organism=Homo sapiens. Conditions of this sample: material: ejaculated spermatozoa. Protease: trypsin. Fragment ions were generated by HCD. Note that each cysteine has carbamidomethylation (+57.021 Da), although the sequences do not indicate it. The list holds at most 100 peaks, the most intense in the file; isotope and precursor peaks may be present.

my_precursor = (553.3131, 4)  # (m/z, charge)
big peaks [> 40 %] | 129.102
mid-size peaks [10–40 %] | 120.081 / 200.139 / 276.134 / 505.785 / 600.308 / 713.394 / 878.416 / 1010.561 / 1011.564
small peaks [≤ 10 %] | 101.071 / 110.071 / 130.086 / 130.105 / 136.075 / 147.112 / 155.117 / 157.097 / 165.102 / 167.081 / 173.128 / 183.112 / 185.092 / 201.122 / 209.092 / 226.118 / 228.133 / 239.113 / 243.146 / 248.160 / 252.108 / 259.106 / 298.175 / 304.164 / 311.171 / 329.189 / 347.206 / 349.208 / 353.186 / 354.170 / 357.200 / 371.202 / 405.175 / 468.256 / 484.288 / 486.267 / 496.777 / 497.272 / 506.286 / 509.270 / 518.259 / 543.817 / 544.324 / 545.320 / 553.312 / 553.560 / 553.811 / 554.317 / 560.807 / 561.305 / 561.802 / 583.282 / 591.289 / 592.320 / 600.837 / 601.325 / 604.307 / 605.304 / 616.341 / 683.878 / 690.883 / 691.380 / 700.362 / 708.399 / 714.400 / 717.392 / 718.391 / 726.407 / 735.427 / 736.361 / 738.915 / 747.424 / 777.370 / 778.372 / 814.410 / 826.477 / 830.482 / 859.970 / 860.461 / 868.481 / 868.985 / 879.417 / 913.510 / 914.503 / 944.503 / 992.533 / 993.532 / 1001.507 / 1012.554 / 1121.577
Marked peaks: 147.11: y1; 248.16: y2; 349.21: y3; 486.27: y4; 600.31: y5; 713.39: y6; 357.20: y6^2; 826.48: y7; 913.51: y8; 1010.56: y9; 505.79: y9^2; 690.88: y12^2; 747.42: y13^2; 868.48: y15^2; 200.14: b2; 347.21: b3; 604.31: b5; 717.39: b6; 830.48: b7; 600.84: b10^2; 129.10: y1-18; 130.09: y1-17; 468.26: y4-18; 583.28: y5-17; 993.53: y9-17; 496.78: y9-18^2; 497.27: y9-17^2; 560.81: y10-18^2; 561.31: y10-17^2; 738.92: y13-17^2; 859.97: y15-17^2; 183.11: b2-17; 165.10: b3-18^2; 700.36: b6-17; 592.32: b10-17^2; 683.88: b12-18^2; 553.31: prec^4; 157.10: int. PS-28; 167.08: int. PS-18; 173.13: int. SL-28; 185.09: int. PS; 201.12: int. SL; 226.12: int. QP; 228.13: int. LN; 239.11: int. HT; 243.15: int. NK; 252.11: int. NH; 276.13: int. FQ; 298.18: int. PSL; 371.20: int. NKQ; 405.18: int. FQE; 484.29: int. LNKQ; 518.26: int. FQEL; 101.07: Imm-Q; 110.07: Imm-H; 120.08: Imm-F; 130.11: y1-18 M+1; 506.29: y9^2 M+1; 553.56: prec^4 M+1; 553.81: prec^4 M+2; 561.80: y10-17^2 M+1; 691.38: y12^2 M+1; 714.40: y6 M+1; 718.39: b6 M+1; 868.99: y15^2 M+1; 1011.56: y9 M+1
Call: AKFQELLNKQPSLLNHTTK (firm)
Theoretical neutral mass: 2209.2219 Da
Error: +0.6 ppm
Intensity explained: 81%
Cleavages seen: 15 of 18
Taxon: Homo sapiens
Measured neutral mass: 2209.223 Da